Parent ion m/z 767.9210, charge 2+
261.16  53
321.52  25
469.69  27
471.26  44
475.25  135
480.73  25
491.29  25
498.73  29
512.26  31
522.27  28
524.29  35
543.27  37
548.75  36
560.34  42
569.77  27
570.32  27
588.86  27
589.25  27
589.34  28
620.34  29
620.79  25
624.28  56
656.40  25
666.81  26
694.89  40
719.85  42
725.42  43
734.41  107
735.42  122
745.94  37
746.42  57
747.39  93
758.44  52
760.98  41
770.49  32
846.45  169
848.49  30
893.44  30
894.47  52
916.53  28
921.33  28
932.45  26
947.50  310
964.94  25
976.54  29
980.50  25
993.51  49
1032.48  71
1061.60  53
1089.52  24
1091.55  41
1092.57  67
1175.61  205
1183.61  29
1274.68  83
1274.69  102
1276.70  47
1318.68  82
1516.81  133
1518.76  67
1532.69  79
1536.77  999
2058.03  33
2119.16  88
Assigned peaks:
747.39  y5
846.45  y6 +V
947.50  y7 +T
1175.61  y9 +DL
1274.68  y10 +V
261.16  b2 +FI
475.25  b4 +VD
916.53  b8
570.32  b5-18
Proposed sequence: FIVDLTVQEK[hydroxyisobutyryl]EK (uncertain); alternatively FIVDLTVQEKEK[hydroxyisobutyryl] (uncertain)
From protein: Eukaryotic translation elongation factor 1 epsilon-1 (Eef1e1, Q9D1M4) | Position in protein: 127-138

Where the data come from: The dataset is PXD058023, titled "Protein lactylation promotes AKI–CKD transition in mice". Biological source: Mus musculus. Sample conditions: material: kidney. Proteolysis: trypsin. For these measurements the instrument was timsTOF Pro. The software merged each recognised isotope cluster into one peak at charge 1.